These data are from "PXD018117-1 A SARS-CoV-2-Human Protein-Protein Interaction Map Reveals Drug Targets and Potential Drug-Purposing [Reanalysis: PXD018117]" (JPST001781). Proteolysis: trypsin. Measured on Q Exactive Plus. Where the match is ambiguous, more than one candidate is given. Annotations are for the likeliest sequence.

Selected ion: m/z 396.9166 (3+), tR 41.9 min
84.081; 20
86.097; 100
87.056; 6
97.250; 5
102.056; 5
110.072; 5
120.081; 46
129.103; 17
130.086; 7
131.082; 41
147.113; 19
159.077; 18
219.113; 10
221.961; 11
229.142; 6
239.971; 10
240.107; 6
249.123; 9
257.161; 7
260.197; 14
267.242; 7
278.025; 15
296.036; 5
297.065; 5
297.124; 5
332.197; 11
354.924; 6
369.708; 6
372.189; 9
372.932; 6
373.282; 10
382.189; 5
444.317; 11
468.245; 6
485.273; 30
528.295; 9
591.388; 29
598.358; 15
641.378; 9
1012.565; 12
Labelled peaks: 147.113: y1, 260.197: y2, 373.282: y3, 444.317: y4, 591.388: y5, 257.161: b2, 372.189: b3, 485.273: b4, 598.358: b5, 129.103: y1-H2O, 130.086: y1-NH3, 120.081: b2-H2O^2+, 468.245: b4-NH3, 219.113: int FA, 332.197: int IFA, 84.081: immonium K-NH3, 86.097: immonium L/I
Proposed peptide: KQDIIFAILK
Probability correct: 99%
Elemental formula: C57H97N13O14
Theoretical neutral mass: 1187.7278 Da
Precursor error: +0.1 ppm
Share of listed intensity explained: 63%
Bond coverage: 8 of 9